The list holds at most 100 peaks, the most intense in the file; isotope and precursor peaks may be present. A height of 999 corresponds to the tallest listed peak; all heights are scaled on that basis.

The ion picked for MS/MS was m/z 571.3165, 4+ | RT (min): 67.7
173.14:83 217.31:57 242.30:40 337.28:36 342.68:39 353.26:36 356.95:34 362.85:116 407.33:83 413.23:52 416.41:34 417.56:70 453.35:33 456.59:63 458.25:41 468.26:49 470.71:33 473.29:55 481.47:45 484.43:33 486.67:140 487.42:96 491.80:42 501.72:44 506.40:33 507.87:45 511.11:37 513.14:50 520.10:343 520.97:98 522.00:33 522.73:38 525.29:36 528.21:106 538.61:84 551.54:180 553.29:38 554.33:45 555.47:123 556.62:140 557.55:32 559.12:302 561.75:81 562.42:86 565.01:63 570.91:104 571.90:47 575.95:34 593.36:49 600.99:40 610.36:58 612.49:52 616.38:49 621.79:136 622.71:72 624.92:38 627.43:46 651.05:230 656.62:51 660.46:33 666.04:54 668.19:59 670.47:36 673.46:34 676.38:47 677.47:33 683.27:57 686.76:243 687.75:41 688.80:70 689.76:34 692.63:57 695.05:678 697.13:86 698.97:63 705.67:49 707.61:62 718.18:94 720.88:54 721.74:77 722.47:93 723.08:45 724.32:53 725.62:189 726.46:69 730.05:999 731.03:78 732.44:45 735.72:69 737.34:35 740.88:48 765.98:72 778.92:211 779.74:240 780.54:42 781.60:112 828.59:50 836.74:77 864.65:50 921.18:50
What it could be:
- SILQLGLVSADMETALKDHLK (near certain)
Mods: none
Theoretical neutral mass: 2281.2352 Da
Error: +0.8 ppm
Share of listed intensity explained: 36%
Organism: Trypanosoma brucei
Order not fixed by the main ion series: S1-I2, L3-L5, V8-S9, D11-K21
Identified fragments: y11 2+ 651.05 | y12 2+ +A 686.76 | y14 2+ +VS 779.74 | y14 3+ 520.10 | y19 3+ 695.05 | b5 555.47 | b6 +G 612.49 | b7 +L 725.62 | a2 173.14 | y13 2+ or b14 2+ 730.05 | b7 isotope 726.46

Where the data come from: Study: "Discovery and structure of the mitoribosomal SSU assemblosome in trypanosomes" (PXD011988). Sampled organism(s): Trypanosoma brucei brucei TREU927. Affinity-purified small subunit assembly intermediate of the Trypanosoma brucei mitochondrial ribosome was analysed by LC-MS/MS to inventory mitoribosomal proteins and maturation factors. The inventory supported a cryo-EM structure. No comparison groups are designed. Experimental condition: strain: TREU927; material: affinity-purified mitoribosomal small subunit assembly intermediate. Enzyme used for proteolysis: trypsin. Tandem mass spectra were obtained on LTQ Orbitrap Elite. Low-resolution MS/MS; allow 0.5 m/z on fragment masses.